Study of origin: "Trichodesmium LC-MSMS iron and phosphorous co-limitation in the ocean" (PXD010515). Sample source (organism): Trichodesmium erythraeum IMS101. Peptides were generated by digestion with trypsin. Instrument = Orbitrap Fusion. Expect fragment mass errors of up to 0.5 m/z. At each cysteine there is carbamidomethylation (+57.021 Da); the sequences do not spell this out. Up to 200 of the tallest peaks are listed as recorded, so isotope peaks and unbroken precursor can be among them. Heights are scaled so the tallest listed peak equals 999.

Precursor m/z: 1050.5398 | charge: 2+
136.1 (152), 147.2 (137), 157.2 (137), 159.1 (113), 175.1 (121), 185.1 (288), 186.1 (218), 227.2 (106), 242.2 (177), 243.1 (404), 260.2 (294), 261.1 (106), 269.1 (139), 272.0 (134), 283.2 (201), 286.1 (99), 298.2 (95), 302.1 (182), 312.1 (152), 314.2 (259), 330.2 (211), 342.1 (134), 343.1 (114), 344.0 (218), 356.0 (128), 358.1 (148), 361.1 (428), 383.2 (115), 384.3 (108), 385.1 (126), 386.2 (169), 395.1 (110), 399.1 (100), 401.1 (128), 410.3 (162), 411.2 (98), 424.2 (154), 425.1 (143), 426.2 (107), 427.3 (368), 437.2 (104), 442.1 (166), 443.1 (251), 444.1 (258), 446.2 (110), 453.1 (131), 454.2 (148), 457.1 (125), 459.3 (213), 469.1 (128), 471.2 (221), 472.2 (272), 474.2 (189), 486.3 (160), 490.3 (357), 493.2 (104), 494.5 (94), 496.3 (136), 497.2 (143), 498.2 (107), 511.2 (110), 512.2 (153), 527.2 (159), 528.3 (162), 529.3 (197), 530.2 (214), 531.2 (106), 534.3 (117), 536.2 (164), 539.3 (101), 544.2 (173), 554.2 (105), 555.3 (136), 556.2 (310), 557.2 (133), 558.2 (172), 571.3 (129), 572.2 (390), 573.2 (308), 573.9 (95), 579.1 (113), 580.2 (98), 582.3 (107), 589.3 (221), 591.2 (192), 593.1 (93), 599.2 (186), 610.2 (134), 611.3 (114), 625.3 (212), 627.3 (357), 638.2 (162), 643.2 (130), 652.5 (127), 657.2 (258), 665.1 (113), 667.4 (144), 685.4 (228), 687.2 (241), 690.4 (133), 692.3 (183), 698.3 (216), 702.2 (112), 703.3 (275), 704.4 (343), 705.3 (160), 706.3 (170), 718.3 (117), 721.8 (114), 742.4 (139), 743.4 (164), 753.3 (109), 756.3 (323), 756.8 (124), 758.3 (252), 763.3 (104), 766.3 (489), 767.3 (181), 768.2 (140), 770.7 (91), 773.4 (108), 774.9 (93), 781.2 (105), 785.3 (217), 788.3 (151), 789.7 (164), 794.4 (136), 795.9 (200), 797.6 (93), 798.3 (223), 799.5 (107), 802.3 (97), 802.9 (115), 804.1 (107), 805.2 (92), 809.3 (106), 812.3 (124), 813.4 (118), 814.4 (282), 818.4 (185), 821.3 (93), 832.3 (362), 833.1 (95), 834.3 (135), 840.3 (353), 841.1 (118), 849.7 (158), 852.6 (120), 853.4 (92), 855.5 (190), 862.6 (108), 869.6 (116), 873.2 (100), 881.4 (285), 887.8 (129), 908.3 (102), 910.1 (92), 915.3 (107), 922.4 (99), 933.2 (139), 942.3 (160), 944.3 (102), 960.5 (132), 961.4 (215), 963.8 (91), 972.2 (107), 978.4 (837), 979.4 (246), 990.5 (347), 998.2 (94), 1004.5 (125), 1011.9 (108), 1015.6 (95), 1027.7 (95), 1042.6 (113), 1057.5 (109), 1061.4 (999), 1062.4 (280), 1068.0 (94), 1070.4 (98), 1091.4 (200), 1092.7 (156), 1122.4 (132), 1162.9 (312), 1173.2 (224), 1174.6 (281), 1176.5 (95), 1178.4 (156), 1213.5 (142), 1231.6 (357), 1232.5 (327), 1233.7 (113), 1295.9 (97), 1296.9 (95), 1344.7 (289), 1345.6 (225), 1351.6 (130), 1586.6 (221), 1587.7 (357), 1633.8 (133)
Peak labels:
ion	m/z
y2	260.2
y4	490.3
y5	589.3
y6	703.3
y7	832.3
y8	960.5
y9	1061.4
y10	1174.6
y11	1231.6
y12	1344.7
b2	185.1
b3	298.2
b4	427.3
b5	498.2
b6	627.3
b7	756.3
y2-H2O	242.2
y2-NH3	243.1
y4-H2O	472.2
y5-H2O	571.3
y7-H2O	814.4
a2	157.2
y7 isotope	833.1
y9 isotope	1062.4
y11 isotope	1232.5
y12 isotope	1345.6
Interpretation: ALIEAEELGITQENVDDLK, probability 0.99
Modifications: none
Formula: C90H150N22O35
Calculated mass: 2099.0634 Da
Bond coverage: 15 of 18
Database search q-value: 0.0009
Species: Trichodesmium erythraeum
Measured neutral mass: 2099.065 Da
Cleavage: one end was not made by the enzyme
Order not shown by the fragments: A1-L2, L18-K19